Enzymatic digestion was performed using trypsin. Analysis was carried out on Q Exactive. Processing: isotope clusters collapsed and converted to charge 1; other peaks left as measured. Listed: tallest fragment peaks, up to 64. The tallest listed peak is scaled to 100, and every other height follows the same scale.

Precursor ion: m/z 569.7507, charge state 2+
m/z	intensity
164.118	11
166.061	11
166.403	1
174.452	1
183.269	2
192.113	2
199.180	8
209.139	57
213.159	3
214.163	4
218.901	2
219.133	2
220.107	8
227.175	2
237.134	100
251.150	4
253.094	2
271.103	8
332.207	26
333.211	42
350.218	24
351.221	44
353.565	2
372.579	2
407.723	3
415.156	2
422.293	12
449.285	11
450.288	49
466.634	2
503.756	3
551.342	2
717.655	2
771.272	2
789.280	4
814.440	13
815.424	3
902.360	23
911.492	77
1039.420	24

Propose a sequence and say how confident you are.
VHLENMGSHD (high)

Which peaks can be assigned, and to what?
ion	m/z
a2	209.139
b2	237.134
int(HL)	251.150
y2-H2O	253.094
y2	271.103
b3-H2O	332.207
b3	350.218
y4	415.156
y7-H2O	771.272
y7	789.280
y8	902.360
y9	1039.420

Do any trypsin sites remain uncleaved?
Missed cleavages: none.

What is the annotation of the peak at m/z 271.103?
The ion observed at m/z 271.103 is y2. It represents the last 2 residues (HD), charge 1+.